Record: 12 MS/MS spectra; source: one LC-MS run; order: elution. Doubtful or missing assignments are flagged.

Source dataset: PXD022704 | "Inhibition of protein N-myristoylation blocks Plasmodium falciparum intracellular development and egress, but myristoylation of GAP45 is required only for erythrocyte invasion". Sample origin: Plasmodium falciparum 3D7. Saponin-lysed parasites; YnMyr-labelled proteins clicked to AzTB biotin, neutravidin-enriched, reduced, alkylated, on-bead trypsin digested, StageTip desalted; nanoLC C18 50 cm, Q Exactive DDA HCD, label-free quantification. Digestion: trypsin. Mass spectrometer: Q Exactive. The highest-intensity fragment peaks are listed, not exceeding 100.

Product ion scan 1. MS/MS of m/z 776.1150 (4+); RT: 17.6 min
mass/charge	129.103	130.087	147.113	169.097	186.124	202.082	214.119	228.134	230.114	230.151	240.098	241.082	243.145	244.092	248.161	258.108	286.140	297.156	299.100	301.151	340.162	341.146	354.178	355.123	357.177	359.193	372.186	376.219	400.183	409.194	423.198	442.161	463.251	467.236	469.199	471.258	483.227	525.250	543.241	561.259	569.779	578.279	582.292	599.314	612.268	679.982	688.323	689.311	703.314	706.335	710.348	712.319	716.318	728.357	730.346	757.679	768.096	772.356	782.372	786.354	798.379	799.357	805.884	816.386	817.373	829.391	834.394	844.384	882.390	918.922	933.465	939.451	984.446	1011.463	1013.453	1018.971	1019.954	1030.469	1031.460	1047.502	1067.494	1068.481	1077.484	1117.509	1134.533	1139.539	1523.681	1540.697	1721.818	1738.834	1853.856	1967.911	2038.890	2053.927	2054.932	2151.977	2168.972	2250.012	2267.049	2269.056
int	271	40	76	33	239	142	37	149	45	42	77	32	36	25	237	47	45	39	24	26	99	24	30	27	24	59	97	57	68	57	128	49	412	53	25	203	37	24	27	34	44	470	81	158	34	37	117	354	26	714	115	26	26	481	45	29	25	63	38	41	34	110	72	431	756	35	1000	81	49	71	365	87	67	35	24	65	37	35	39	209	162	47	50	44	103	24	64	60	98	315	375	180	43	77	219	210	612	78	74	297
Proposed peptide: GKGEVQEPNQANKETQNN(deam)SNVQQDSQTK, toss-up / GKGEVQEPNQANKETQN(deam)NSNVQQDSQTK, toss-up / GKGEVQEPNQANKETQ(deam)NNSNVQQDSQTK, long shot
Peak assignments, taking the likeliest candidate: 147.113 [y1] | 248.161 [y2] | 376.219 [y3] | 463.251 [y4] | 578.279 [y5] | 706.335 [y6] | 834.394 [y7] | 933.465 [y8] | 467.236 [y8(2+)] | 1047.502 [y9] | 1134.533 [y10] | 186.124 [b2] | 243.145 [b3] | 372.186 [b4] | 471.258 [b5] | 599.314 [b6] | 728.357 [b7] | 939.451 [b9] | 569.779 [b11(2+)] | 805.884 [b15(2+)] | 1738.834 [b16] | 1967.911 [b18] | 984.446 [b18(2+)] | 2054.932 [b19] | 2168.972 [b20] | 129.103 [y1-H2O] | 130.087 [y1-NH3] | 230.151 [y2-H2O] | 359.193 [y3-NH3] | 688.323 [y6-H2O] | 689.311 [y6-NH3] | 816.386 [y7-H2O] | 817.373 [y7-NH3] | 1030.469 [y9-NH3] | 1117.509 [y10-NH3] | 169.097 [b2-NH3] | 354.178 [b4-H2O] | 582.292 [b6-NH3] | 710.348 [b7-H2O] | 525.250 [b10-H2O(2+)] | 1721.818 [b16-NH3] | 1018.971 [b19-H2O(2+)] | 2151.977 [b20-NH3] | 202.082 [int(SN)] | 214.119 [int(NV)] | 228.134 [int(VQ)] | 230.114 [int(TQ)] | 240.098 [int(QE-H2O)] | 244.092 [int(QD)] | 258.108 [int(QE)] | 286.140 [int(GEV)] | 301.151 [int(SNV)] | 340.162 [int(PNQ)] | 341.146 [int(EPN)] | 357.177 [int(EVQ)]

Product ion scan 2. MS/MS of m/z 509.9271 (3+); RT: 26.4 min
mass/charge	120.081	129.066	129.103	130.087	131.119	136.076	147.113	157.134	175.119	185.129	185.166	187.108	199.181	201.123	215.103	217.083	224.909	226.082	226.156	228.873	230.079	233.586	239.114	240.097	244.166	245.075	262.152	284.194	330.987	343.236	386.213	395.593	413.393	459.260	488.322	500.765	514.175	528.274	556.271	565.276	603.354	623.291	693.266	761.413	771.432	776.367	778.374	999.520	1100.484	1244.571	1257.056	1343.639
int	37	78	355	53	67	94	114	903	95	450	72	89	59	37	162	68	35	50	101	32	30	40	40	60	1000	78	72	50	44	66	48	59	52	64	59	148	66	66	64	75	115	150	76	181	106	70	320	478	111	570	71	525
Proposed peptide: ALVDENN(deam)GENKVPK, likely / ALVDEN(deam)NGENKVPK, long shot
Peak assignments, taking the likeliest candidate: 147.113 [y1] | 244.166 [y2] | 343.236 [y3] | 771.432 [y7] | 500.765 [y9(2+)] | 565.276 [y10(2+)] | 1244.571 [y11] | 1343.639 [y12] | 185.129 [b2] | 284.194 [b3] | 528.274 [b5] | 129.103 [y1-H2O] | 130.087 [y1-NH3] | 226.156 [y2-H2O] | 556.271 [y10-H2O(2+)] | 157.134 [a2] | 187.108 [int(VD-CO)] | 215.103 [int(VD)] | 217.083 [int(DE-CO)] | 230.079 [int(NN(deam))] | 245.075 [int(DE)]

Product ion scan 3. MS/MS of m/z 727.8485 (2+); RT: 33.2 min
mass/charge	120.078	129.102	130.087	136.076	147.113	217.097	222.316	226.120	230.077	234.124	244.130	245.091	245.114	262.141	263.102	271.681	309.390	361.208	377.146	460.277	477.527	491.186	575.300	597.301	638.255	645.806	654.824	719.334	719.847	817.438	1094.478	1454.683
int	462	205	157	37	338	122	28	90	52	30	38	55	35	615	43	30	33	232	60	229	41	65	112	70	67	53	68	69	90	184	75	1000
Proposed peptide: FN(deam)NNFNKDVVDK, likely / FNN(deam)NFNKDVVDK, long shot
Peak assignments, taking the likeliest candidate: 147.113 [y1] | 262.141 [y2] | 361.208 [y3] | 460.277 [y4] | 575.300 [y5] | 817.438 [y7] | 263.102 [b2] | 377.146 [b3] | 491.186 [b4] | 638.255 [b5] | 1094.478 [b9] | 129.102 [y1-H2O] | 130.087 [y1-NH3] | 244.130 [y2-H2O] | 245.114 [y2-NH3] | 645.806 [y11-NH3(2+)] | 245.091 [b2-H2O] | 719.334 [prec-NH3(2+)] | 1454.683 [prec] | 230.077 [int(N(deam)N)] | 120.078 [imm F]

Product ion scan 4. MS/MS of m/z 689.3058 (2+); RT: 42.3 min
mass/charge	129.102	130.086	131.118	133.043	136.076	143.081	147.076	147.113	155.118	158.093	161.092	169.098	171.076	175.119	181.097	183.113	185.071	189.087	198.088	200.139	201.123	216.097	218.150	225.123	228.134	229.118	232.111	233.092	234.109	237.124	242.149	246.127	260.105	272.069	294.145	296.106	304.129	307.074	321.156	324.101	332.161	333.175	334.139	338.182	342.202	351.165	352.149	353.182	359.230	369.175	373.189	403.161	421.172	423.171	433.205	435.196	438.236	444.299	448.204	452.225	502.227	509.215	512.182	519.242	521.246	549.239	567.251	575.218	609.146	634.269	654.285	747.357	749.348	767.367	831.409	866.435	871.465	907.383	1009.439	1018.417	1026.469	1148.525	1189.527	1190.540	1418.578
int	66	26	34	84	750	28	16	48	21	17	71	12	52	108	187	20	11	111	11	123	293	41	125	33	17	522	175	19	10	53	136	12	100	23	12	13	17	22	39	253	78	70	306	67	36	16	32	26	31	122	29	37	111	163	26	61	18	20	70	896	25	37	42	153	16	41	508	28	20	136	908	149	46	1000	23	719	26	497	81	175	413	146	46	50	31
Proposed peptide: STYC(cam)VLSN(deam)NYR, near certain
Peak assignments: 175.119 [y1] | 338.182 [y2] | 452.225 [y3] | 567.251 [y4] | 654.285 [y5] | 767.367 [y6] | 866.435 [y7] | 1026.469 [y8] | 1189.527 [y9] | 189.087 [b2] | 352.149 [b3] | 512.182 [b4] | 158.093 [y1-NH3] | 321.156 [y2-NH3] | 435.196 [y3-NH3] | 549.239 [y4-H2O] | 1009.439 [y8-NH3] | 171.076 [b2-H2O] | 334.139 [b3-H2O] | 161.092 [a2] | 183.113 [int(LS-H2O)] | 201.123 [int(LS)] | 232.111 [int(C(cam)V-CO)] | 260.105 [int(C(cam)V)] | 296.106 [int(YC(cam)-CO)] | 324.101 [int(YC(cam))] | 373.189 [int(C(cam)VL)] | 423.171 [int(YC(cam)V)] | 133.043 [imm C(cam)] | 136.076 [imm Y] | 1190.540 [y9 iso1]

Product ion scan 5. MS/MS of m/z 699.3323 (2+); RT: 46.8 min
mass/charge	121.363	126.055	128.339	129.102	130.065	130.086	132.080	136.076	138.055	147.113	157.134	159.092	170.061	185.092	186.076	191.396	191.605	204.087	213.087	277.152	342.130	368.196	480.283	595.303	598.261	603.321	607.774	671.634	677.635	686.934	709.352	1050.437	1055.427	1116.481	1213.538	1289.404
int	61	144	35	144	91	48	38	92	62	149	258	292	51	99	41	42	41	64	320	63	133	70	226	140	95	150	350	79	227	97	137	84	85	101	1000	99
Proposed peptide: ALPDEYNN(deam)GYIK, near certain
Peak assignments: 147.113 [y1] | 480.283 [y4] | 595.303 [y5] | 709.352 [y6] | 1116.481 [y9] | 1213.538 [y10] | 129.102 [y1-H2O] | 130.086 [y1-NH3] | 598.261 [y10-H2O(2+)] | 157.134 [a2] | 185.092 [int(PD-CO)] | 213.087 [int(PD)] | 342.130 [int(PDE)] | 136.076 [imm Y]

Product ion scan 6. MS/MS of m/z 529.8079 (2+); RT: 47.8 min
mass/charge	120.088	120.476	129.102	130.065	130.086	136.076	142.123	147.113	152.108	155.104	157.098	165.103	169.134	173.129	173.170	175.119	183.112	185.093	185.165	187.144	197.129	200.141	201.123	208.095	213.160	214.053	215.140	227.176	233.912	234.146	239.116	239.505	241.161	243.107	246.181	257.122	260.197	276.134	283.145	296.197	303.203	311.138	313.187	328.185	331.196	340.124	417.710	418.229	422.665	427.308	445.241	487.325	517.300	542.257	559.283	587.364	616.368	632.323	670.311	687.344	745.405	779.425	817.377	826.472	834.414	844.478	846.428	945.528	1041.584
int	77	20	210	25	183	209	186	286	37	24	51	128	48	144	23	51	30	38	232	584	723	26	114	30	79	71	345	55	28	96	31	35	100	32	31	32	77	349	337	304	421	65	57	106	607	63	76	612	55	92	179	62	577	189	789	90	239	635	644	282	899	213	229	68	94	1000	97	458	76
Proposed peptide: ITVIDVN(deam)GVK, near certain
Peak assignments: 147.113 [y1] | 246.181 [y2] | 303.203 [y3] | 418.229 [y4] | 517.300 [y5] | 632.323 [y6] | 745.405 [y7] | 844.478 [y8] | 945.528 [y9] | 215.140 [b2] | 129.102 [y1-H2O] | 130.086 [y1-NH3] | 826.472 [y8-H2O] | 197.129 [b2-H2O] | 296.197 [b3-H2O] | 187.144 [a2] | 157.098 [int(GV)] | 173.129 [int(TV-CO)] | 183.112 [int(TV-H2O)] | 185.165 [int(VI-CO)] | 201.123 [int(TV)] | 213.160 [int(VI)] | 328.185 [int(VID)]

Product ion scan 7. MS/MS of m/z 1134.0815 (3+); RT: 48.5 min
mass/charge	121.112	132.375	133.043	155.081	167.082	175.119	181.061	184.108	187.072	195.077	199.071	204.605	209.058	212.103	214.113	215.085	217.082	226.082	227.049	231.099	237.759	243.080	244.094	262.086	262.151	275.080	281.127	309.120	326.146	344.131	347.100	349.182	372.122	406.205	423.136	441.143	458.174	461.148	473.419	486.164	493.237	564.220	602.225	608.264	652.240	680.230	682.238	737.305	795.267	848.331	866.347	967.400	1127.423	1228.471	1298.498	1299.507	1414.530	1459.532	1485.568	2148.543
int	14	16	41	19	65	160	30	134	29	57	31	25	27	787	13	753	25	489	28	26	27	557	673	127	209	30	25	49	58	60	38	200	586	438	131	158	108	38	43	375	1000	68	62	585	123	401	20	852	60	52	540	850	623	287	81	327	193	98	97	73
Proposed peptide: C(pyrocam)VENPNPTC(cam)NENNGGC(cam)DADATC(cam)TEEDSGSSR, likely
Peak assignments: 175.119 [y1] | 262.151 [y2] | 349.182 [y3] | 406.205 [y4] | 493.237 [y5] | 608.264 [y6] | 737.305 [y7] | 866.347 [y8] | 967.400 [y9] | 1127.423 [y10] | 564.220 [y10(2+)] | 1228.471 [y11] | 1299.507 [y12] | 1414.530 [y13] | 1485.568 [y14] | 243.080 [b2] | 372.122 [b3] | 486.164 [b4] | 848.331 [y8-H2O] | 680.230 [b6-NH3] | 215.085 [a2] | 344.131 [a3] | 184.108 [int(NP-CO)] | 187.072 [int(DA)] | 212.103 [int(NP)] | 226.082 [int(EN-H2O)] | 231.099 [int(TE)] | 244.094 [int(EN)] | 262.086 [int(TC(cam))] | 275.080 [int(C(cam)N)] | 326.146 [int(NPN)] | 347.100 [int(C(cam)DA)] | 461.148 [int(EEDS)] | 602.225 [int(PTC(cam)NE)] | 133.043 [imm C(cam)]

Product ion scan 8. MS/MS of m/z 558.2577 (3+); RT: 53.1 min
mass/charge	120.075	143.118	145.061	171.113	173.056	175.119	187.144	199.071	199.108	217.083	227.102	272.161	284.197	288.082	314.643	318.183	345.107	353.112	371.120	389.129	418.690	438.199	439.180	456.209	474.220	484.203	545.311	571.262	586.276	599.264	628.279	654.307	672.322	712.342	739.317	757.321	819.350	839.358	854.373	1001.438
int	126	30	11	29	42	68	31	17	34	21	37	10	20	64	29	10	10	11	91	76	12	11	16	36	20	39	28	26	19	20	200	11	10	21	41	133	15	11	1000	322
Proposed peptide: N(deam)GDTIGIFPEGGSHDR, near certain
Peak assignments: 175.119 [y1] | 571.262 [y5] | 628.279 [y6] | 314.643 [y6(2+)] | 757.321 [y7] | 854.373 [y8] | 1001.438 [y9] | 586.276 [y11(2+)] | 173.056 [b2] | 288.082 [b3] | 389.129 [b4] | 672.322 [b7] | 739.317 [y7-H2O] | 418.690 [y8-H2O(2+)] | 371.120 [b4-H2O] | 484.203 [b5-H2O] | 654.307 [b7-H2O] | 145.061 [a2] | 143.118 [int(IG-CO)] | 171.113 [int(IG)] | 199.071 [int(DT-H2O)] | 199.108 [int(PE-CO)] | 217.083 [int(DT)] | 227.102 [int(PE)] | 272.161 [int(TIG)] | 284.197 [int(IGI)] | 318.183 [int(GIF)]

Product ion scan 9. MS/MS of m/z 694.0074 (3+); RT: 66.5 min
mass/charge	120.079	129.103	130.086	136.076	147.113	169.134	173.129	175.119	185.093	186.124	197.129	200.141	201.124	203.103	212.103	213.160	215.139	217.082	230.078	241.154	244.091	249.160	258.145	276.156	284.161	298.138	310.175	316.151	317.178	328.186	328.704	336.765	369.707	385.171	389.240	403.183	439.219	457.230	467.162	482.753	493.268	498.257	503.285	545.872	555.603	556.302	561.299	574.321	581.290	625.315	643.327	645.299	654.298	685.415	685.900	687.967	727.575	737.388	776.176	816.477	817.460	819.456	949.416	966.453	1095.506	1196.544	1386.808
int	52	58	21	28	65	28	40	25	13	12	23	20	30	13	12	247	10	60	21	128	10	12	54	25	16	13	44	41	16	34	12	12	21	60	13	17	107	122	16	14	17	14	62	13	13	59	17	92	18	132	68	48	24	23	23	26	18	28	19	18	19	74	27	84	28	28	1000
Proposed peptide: (+26)-TLSEVSIQTEDNYANLEK, likely
Peak assignments: 147.113 [y1] | 276.156 [y2] | 389.240 [y3] | 503.285 [y4] | 574.321 [y5] | 737.388 [y6] | 966.453 [y8] | 1095.506 [y9] | 1196.544 [y10] | 241.154 [b2] | 328.186 [b3] | 457.230 [b4] | 556.302 [b5] | 643.327 [b6] | 129.103 [y1-H2O] | 130.086 [y1-NH3] | 258.145 [y2-H2O] | 949.416 [y8-NH3] | 654.298 [y11-NH3(2+)] | 310.175 [b3-H2O] | 439.219 [b4-H2O] | 625.315 [b6-H2O] | 213.160 [a2] | 173.129 [int(LS-CO)] | 201.124 [int(LS)] | 217.082 [int(SE)] | 230.078 [int(DN)] | 298.138 [int(SEV-H2O)] | 316.151 [int(SEV)] | 403.183 [int(SEVS)] | 136.076 [imm Y]

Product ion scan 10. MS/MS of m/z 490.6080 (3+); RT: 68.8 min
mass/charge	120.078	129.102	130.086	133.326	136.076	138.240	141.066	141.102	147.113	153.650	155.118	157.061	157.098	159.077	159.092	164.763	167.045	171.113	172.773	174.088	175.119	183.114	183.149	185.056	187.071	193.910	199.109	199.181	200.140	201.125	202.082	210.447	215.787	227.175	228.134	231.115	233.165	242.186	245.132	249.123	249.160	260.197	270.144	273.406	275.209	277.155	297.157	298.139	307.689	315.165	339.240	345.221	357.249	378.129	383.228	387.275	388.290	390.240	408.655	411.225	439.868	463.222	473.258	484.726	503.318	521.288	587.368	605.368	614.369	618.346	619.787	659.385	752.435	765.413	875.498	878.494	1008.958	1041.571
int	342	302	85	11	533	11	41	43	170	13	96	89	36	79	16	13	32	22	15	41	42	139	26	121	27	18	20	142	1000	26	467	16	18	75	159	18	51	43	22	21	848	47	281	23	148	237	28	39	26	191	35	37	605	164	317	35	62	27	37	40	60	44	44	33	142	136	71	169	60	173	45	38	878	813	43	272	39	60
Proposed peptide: SNLLYIFDDIKK with an M+1 precursor, near certain
Peak assignments: 147.113 [y1] | 275.209 [y2] | 388.290 [y3] | 503.318 [y4] | 618.346 [y5] | 765.413 [y6] | 878.494 [y7] | 1041.571 [y8] | 521.288 [y8(2+)] | 202.082 [b2] | 315.165 [b3] | 129.102 [y1-H2O] | 130.086 [y1-NH3] | 185.056 [b2-NH3] | 297.157 [b3-H2O] | 298.139 [b3-NH3] | 411.225 [b4-NH3] | 174.088 [a2] | 378.129 [int(FDD)] | 390.240 [int(LLY)] | 120.078 [imm F] | 136.076 [imm Y]

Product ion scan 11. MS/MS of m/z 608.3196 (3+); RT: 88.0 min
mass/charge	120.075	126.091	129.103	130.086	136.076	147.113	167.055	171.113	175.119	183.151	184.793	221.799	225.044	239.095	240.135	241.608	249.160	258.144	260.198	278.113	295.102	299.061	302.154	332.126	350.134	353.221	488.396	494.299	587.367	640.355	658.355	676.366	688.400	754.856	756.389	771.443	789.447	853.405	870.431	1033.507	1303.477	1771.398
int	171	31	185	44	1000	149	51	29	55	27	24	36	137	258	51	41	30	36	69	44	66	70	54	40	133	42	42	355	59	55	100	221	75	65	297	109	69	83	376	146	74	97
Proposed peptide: EKVFTALYNFDSFIK with an M+1 precursor, near certain
Peak assignments: 147.113 [y1] | 260.198 [y2] | 494.299 [y4] | 756.389 [y6] | 870.431 [y7] | 1033.507 [y8] | 258.144 [b2] | 676.366 [b6] | 789.447 [b7] | 129.103 [y1-H2O] | 130.086 [y1-NH3] | 853.405 [y7-NH3] | 240.135 [b2-H2O] | 658.355 [b6-H2O] | 771.443 [b7-H2O] | 278.113 [int(YN)] | 332.126 [int(FDS-H2O)] | 350.134 [int(FDS)] | 136.076 [imm Y]

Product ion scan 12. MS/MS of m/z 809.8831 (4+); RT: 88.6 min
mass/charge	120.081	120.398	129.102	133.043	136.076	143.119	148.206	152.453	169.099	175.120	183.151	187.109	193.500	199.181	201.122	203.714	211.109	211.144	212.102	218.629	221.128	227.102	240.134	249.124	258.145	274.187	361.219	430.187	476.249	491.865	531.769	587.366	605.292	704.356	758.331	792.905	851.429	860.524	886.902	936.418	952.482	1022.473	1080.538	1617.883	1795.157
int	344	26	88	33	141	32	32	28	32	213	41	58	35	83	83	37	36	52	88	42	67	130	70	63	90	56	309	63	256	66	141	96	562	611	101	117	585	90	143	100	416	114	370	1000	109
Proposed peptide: IPEFLTDENHPVGYC(cam)VN(deam)GIQTFVEDSVR, very likely
Peak assignments: 175.120 [y1] | 274.187 [y2] | 361.219 [y3] | 476.249 [y4] | 605.292 [y5] | 704.356 [y6] | 851.429 [y7] | 952.482 [y8] | 1080.538 [y9] | 211.144 [b2] | 886.902 [b15(2+)] | 936.418 [b16(2+)] | 1022.473 [b18(2+)] | 531.769 [y9-H2O(2+)] | 183.151 [a2] | 169.099 [int(SV-H2O)] | 187.109 [int(SV)] | 221.128 [int(TF-CO)] | 227.102 [int(PE)] | 249.124 [int(TF)] | 120.081 [imm F] | 133.043 [imm C(cam)] | 136.076 [imm Y]